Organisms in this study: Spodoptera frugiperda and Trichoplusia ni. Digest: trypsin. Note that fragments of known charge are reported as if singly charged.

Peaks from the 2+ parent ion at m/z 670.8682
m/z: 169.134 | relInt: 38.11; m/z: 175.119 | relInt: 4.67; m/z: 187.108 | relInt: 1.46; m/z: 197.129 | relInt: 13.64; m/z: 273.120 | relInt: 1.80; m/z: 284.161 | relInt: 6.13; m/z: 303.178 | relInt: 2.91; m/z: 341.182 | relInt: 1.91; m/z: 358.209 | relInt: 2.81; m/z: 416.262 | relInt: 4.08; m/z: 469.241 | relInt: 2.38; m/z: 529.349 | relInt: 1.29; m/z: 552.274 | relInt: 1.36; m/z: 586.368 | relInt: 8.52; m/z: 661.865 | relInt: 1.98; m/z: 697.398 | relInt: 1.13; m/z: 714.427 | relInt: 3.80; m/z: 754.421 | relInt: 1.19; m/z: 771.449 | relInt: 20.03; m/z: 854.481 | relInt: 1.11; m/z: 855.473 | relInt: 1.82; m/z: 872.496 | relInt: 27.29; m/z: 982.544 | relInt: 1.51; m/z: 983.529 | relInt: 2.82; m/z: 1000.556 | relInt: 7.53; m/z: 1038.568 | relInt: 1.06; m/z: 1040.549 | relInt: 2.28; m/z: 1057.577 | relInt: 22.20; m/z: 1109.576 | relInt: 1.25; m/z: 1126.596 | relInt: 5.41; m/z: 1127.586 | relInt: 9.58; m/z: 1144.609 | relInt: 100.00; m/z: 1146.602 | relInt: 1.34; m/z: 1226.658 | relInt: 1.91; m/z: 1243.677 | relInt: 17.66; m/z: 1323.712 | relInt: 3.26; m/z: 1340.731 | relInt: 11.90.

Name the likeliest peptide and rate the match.
PVSGQTGQGLLQR
ID confidence: 0.99
Other candidates: none

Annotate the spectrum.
[(1144.61, "y11"), (169.13, "a2"), (872.50, "y8"), (1057.58, "y10"), (771.45, "y7"), (1243.68, "y12"), (197.13, "b2"), (1340.73, "p"), (1127.59, "y11-NH3"), (586.37, "y5"), (1000.56, "y9"), (284.16, "b3"), (1126.60, "y11-H2O"), (175.12, "y1"), (416.26, "y3"), (714.43, "y6"), (303.18, "y2"), (983.53, "y9-NH3"), (469.24, "b5"), (1040.55, "y10-NH3"), (661.87, "p-H2O^2"), (341.18, "b4"), (1226.66, "y12-NH3"), (855.47, "y8-NH3"), (273.12, "int. SGQ"), (982.54, "y9-H2O"), (187.11, "int. VS"), (552.27, "b6-H2O"), (529.35, "y4"), (754.42, "y7-NH3"), (697.40, "y6-NH3"), (854.48, "y8-H2O"), (1038.57, "b11")]